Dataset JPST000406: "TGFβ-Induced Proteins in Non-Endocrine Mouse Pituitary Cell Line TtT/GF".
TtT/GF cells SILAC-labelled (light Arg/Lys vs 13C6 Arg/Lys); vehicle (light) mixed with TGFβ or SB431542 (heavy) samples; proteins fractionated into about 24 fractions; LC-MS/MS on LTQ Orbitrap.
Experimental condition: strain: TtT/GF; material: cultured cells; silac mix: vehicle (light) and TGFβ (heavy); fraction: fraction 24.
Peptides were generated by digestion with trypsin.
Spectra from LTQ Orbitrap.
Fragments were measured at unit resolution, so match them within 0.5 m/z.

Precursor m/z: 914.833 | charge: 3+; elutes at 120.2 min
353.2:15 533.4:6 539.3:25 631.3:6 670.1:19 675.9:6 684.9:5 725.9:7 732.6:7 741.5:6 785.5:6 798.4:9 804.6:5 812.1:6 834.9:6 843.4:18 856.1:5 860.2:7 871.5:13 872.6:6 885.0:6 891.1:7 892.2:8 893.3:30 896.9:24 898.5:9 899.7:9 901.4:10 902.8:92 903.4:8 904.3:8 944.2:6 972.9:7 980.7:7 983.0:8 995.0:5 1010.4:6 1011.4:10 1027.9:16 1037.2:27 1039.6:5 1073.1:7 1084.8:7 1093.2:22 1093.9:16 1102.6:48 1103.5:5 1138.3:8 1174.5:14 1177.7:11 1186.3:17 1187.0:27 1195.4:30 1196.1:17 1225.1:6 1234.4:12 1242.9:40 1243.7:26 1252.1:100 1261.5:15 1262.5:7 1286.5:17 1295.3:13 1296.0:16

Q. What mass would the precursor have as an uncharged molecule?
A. Taking the proton mass 1.00728 off the m/z and then multiplying by 3 gives 2741.477 Da.

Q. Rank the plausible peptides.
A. K(+6)YSVWIGGSILASLSTFQQMWISK(+6) - very strong, 99%

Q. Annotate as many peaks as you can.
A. 353.2 is y3, 539.3 is y4, 798.4 is y6, 1174.5 is y9, 1261.5 is y10, 631.3 is y10(2+), 980.7 is y18(2+), 684.9 is b13(2+), 741.5 is b14(2+), 972.9 is b18(2+), 1102.6 is b20(2+), 1195.4 is b21(2+), 1252.1 is b22(2+), 675.9 is b13-18(2+), 670.1 is y5 or b5, 1027.9 is b19-18(2+) or y19-18(2+), 1037.2 is y19(2+) or b19(2+), 1262.5 is y10+i

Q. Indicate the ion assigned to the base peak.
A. The ion b22(2+) accounts for m/z 1252.1: the first 22 residues (KYSVWIGGSILASLSTFQQMWI), charge 2+.

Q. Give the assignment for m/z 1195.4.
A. m/z 1195.4: b21(2+), the first 21 residues (KYSVWIGGSILASLSTFQQMW), charge 2+.

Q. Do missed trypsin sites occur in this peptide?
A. No, none.

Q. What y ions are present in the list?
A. y3, y4, y6, y9, y10 and y18.